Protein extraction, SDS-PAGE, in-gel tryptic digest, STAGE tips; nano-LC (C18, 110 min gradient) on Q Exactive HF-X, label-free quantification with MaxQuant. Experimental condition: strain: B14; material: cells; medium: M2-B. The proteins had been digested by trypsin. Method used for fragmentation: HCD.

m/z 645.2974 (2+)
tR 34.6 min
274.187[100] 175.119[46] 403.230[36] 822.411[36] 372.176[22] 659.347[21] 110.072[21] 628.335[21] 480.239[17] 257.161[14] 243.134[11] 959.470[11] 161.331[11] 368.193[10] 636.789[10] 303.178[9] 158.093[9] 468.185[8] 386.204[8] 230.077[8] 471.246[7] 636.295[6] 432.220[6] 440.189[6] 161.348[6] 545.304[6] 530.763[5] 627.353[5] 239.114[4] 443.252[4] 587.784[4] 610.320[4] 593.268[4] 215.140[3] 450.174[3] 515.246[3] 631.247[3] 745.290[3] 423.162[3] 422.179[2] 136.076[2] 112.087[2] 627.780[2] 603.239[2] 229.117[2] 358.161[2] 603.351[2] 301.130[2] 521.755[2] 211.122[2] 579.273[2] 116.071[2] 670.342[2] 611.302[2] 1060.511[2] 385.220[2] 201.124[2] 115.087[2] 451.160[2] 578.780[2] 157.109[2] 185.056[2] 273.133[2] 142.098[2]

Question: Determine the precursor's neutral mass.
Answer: The expression (m/z − 1.00728) × 2 evaluates to 1288.580 Da.

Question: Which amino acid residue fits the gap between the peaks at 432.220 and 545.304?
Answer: Between the peaks lies a gap of 113.084, matching leucine or isoleucine (L/I), for which the residue mass is 113.084.

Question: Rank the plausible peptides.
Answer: DNTHYNIEGAR (firm, 99%)

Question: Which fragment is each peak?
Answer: 175.119 (y_1) | 822.411 (y_7) | 659.347 (y_6) | 110.072 (imm(H)) | 480.239 (y_8²⁺) | 243.134 (int IE) | 959.470 (y_8) | 636.789 (prec-NH3²⁺) | 303.178 (y_3) | 158.093 (y_1-NH3) | 468.185 (b_4) | 230.077 (b_2) | 636.295 (prec-H2O²⁺) | 432.220 (y_4) | 440.189 (a_4) | 545.304 (y_5) | 530.763 (y_9²⁺) | 239.114 (int TH) | 587.784 (y_10²⁺) | 215.140 (int IE-CO) | 450.174 (b_4-H2O) | 631.247 (b_5) | 745.290 (b_6) | 136.076 (imm(Y)) | 112.087 (imm(R-NH3)) | 301.130 (int HY) | 521.755 (y_9-H2O²⁺) | 579.273 (y_10-NH3²⁺) | 1060.511 (y_9) | 451.160 (b_4-NH3) | 578.780 (y_10-H2O²⁺) | 157.109 (y_1-H2O) | 273.133 (int HY-CO)

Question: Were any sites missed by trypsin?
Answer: No missed sites.